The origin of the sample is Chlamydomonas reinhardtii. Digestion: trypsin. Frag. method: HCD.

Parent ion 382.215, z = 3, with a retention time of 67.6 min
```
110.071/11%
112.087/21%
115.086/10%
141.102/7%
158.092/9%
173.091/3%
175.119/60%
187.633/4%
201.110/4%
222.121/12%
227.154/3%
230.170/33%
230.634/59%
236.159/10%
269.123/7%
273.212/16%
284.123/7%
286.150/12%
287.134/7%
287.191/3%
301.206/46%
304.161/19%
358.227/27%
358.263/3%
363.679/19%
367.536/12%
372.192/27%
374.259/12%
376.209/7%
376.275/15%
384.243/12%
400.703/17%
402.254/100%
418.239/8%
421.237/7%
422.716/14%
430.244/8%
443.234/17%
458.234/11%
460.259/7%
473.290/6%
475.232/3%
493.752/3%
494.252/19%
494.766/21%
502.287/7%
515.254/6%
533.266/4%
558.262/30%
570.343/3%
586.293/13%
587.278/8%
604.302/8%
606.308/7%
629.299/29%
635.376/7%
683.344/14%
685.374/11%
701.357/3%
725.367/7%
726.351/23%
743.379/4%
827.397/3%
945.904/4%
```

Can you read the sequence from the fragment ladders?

Precursor (3+) at m/z 382.215: neutral mass 1143.623 Da.

y series from the C-terminal end, starting value H2O + H+ (19.018):
y1 175.119: +156.101 = R
y2 304.161: +129.042 = E
y3 460.259: +156.098 = R
y ion 743.379: +283.120 = a gap that may be P + W (this step gives no order)
Difference between MH+ and the last y ion: 401.25 = a gap that may be A + T, after taking off the terminal +229.16 (this step gives no order)

From the N-terminus, the b series, with one proton (1.007) as its origin:
b1 301.206: +300.199 = A with the terminal +229.16
b2 402.254: +101.048 = T
b4 570.343: +168.089 = a gap that may be A + P (this step gives no order)
b5 685.374: +115.031 = D
From the final b ion to the whole peptide (MH+ minus water): 441.25 = a gap, not read here

Reading, N- to C-terminus: [+229.1629]-AT<gap 168.089>DRER (unresolved stretches are given as masses).

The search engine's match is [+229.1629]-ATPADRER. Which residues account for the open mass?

PA weighs 168.090, for the gap of 168.089.
Its calculated mass is 1143.620 Da, and the precursor gives 1143.623.

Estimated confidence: almost certain
Fragment matches:
y1: 175.12
y2: 304.16
y3: 460.26
y3++: 230.63
y6: 743.38
y6++: 372.19
y7++: 422.72
b1: 301.21
b2: 402.25
b4: 570.34
b5: 685.37
b6++: 421.24
y1-NH3: 158.09
y2-H2O: 286.15
y2-NH3: 287.13
y3-NH3: 443.23
y3-NH3++: 222.12
y4-NH3: 558.26
y5-NH3: 629.30
y6-H2O: 725.37
y6-NH3: 726.35
y6-NH3++: 363.68
y7-NH3: 827.40
b2-H2O: 384.24
a1: 273.21
a2: 374.26
parent-H2O+++: 376.21
int(PAD): 284.12
imm R-NH3: 112.09
cleaved tag: 230.17